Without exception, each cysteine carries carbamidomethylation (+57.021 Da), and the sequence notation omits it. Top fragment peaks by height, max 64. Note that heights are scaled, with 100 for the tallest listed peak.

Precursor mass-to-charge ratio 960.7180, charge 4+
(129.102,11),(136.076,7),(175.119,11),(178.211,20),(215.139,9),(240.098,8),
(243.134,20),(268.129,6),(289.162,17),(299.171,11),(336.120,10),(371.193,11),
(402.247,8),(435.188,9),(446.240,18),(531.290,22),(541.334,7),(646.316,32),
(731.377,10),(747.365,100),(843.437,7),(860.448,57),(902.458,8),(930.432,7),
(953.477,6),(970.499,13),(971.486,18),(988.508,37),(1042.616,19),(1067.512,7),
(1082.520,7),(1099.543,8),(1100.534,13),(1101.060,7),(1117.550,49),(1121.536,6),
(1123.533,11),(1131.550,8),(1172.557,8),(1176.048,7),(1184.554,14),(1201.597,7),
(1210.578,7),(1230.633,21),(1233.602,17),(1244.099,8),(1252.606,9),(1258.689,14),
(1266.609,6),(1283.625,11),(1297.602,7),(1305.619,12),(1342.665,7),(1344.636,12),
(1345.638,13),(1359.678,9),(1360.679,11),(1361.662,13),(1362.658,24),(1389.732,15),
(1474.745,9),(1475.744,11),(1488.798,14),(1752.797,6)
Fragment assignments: -
Proposed sequence: not identified
Measured neutral mass: 3838.843 Da

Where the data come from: Sample source (organism): Borreliella burgdorferi. Experimental condition: run type: fraction series; strain: B31-5A4; extract: total proteome, high pH reversed-phase fractionation; fraction: fraction 1.